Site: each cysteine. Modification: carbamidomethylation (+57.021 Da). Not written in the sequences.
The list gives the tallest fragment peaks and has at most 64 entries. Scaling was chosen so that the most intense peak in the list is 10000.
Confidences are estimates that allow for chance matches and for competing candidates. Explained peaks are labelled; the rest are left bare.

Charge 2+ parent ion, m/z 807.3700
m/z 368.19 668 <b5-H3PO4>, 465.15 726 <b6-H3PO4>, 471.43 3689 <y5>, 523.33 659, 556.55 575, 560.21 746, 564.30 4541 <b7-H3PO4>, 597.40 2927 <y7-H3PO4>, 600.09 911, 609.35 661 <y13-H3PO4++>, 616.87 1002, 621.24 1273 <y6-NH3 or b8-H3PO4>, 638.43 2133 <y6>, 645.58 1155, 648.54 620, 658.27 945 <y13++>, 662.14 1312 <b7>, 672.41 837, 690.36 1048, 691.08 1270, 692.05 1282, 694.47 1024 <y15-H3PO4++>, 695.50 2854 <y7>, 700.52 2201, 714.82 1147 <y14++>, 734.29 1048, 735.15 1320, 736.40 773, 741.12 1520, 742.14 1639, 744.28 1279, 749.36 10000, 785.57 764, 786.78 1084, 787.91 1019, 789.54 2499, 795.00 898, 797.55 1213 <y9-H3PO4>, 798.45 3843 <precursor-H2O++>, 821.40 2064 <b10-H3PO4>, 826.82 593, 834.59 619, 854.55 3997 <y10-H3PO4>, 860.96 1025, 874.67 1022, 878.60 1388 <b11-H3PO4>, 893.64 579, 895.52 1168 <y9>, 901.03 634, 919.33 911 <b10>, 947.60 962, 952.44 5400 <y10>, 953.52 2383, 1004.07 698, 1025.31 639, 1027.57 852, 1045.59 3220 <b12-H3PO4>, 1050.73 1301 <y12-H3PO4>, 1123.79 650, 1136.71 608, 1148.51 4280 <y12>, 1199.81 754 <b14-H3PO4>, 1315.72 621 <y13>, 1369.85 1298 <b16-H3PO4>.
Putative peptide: GAGLS(ph)PVGSIGS(ph)PGGLK
Posterior probability: 0.99
Close rivals: none
Modifications: phosphorylation on S5 and phosphorylation on S12 | Precursor error: -0.5 ppm | Matched intensity: 54% | Order taken from the database: G1-G3, P6-V7, S9-I10, P13-K17

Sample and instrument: Experimental condition: organism: Chlamydomonas reinhardtii; material: cells; genotype: wild type; medium: photoautotrophic, nitrogen-deficient, air with 5% CO2. Proteolysis: trypsin. Acquisition was done on LTQ Orbitrap. Fragment tolerance: 0.5 m/z.